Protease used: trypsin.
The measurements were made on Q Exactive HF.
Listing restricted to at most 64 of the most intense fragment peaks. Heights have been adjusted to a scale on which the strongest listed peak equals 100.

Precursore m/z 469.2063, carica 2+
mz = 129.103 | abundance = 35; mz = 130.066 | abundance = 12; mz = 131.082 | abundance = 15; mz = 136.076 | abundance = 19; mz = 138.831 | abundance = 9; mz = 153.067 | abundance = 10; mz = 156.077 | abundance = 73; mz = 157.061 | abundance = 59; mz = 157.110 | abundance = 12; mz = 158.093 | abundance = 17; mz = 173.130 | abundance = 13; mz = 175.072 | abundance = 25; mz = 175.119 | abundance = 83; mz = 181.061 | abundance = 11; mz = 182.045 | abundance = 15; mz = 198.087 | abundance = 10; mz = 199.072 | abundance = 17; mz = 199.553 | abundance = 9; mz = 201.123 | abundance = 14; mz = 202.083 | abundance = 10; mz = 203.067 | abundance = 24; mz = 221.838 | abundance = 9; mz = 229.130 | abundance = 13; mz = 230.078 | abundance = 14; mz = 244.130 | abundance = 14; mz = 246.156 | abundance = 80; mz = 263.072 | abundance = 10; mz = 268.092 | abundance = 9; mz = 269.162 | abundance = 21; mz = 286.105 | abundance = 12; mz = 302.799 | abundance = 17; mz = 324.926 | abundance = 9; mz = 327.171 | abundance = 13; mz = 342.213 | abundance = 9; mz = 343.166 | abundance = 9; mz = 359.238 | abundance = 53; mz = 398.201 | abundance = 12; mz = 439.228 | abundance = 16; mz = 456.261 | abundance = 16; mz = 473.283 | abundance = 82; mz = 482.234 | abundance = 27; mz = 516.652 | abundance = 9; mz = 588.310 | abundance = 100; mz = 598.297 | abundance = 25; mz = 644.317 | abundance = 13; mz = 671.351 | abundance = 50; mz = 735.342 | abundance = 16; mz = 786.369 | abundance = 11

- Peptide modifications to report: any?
  Yes, it bears oxidation on M3.

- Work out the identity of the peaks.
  [(175.12, "y1 +R"), (246.16, "y2 +A"), (359.24, "y3 +L"), (473.28, "y4 +N"), (588.31, "y5 +D"), (735.34, "y6 +M(+15.99)"), (203.07, "b2 +SD"), (157.11, "y1-H2O"), (158.09, "y1-NH3"), (229.13, "y2-NH3"), (342.21, "y3-NH3"), (456.26, "y4-NH3"), (671.35, "y6-CH4SO"), (786.37, "y7-CH4SO"), (286.11, "b3-CH4SO"), (175.07, "a2"), (202.08, "internal DN-CO"), (230.08, "internal DN"), (263.07, "internal DM(+15.99)")]

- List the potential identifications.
  SDM(+15.99)DNLAR (confidence 0.99)

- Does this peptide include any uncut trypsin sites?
  Missed cleavages: none.

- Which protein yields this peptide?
  Uncharacterized protein (IFM53868_10435, A0ABQ1BE69, Aspergillus udagawae), residues 28 to 35 (not unique: other genes encoding it, 5).

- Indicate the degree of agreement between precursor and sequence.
  The theoretical m/z is 469.2058, which gives an error of +1.0 ppm.

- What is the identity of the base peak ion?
  You are looking at y5 at m/z 588.310, which corresponds to the last 5 residues (DNLAR), charge 1+.